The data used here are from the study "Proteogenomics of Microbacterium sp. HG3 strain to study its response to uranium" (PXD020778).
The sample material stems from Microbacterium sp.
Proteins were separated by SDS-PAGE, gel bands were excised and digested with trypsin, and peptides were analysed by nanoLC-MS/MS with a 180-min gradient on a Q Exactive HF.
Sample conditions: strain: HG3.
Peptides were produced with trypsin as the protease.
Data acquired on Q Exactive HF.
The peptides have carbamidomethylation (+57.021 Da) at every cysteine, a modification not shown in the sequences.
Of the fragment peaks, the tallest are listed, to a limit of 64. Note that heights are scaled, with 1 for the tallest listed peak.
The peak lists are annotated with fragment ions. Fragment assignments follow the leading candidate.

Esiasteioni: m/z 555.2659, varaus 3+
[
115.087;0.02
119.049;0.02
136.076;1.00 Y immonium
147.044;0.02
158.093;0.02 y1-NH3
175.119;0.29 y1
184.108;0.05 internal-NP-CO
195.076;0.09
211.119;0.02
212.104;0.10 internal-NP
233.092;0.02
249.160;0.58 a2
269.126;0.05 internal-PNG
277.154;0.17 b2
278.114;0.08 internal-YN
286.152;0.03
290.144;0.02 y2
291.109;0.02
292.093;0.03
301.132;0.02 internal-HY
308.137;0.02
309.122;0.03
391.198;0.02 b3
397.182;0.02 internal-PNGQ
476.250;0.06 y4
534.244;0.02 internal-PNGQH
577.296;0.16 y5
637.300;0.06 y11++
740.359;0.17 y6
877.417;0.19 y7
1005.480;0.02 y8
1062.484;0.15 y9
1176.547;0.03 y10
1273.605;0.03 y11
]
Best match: IYNPNGQHYTSVDR
Confidence: very strong, 99%
PTMs: none; Elemental formula: C72H106N22O24; Theoretical neutral mass: 1662.7750 Da; Matched intensity: 92%; Cleavages seen: 11 of 13; Neutral mass: 1662.776 Da; Residues the ladder does not order: I1-Y2, S11-V12